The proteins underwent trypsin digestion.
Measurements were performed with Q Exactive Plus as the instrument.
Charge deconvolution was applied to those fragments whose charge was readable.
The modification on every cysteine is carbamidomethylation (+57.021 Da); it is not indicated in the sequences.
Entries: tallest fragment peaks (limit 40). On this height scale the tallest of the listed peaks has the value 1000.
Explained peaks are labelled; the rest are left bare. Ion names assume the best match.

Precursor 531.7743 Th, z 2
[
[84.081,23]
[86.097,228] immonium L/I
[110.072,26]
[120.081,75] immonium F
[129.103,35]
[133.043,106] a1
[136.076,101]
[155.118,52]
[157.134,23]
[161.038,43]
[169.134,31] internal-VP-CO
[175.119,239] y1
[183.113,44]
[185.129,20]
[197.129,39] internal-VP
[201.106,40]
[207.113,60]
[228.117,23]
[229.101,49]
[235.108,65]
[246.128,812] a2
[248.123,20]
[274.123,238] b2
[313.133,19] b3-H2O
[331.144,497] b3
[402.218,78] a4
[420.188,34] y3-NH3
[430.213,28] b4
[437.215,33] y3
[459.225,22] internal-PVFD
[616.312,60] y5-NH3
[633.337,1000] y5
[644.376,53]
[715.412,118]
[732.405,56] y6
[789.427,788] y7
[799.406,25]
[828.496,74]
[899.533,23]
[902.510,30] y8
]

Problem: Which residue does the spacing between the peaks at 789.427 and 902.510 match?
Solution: Between the peaks lies a gap of 113.083, matching leucine or isoleucine (L/I), for which the residue mass is 113.084.

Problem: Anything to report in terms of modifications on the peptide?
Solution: No modifications to list.

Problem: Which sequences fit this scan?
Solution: CIGVPVFDR (secure, 99%)

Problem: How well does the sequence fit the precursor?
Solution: Referenced to the computed m/z of 531.7737, the error is +1.2 ppm.

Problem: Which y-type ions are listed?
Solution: y1, y3, y5, y6, y7 and y8.

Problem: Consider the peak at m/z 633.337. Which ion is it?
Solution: Peak at m/z 633.337, assigned y5: the last 5 residues (PVFDR), charge 1+.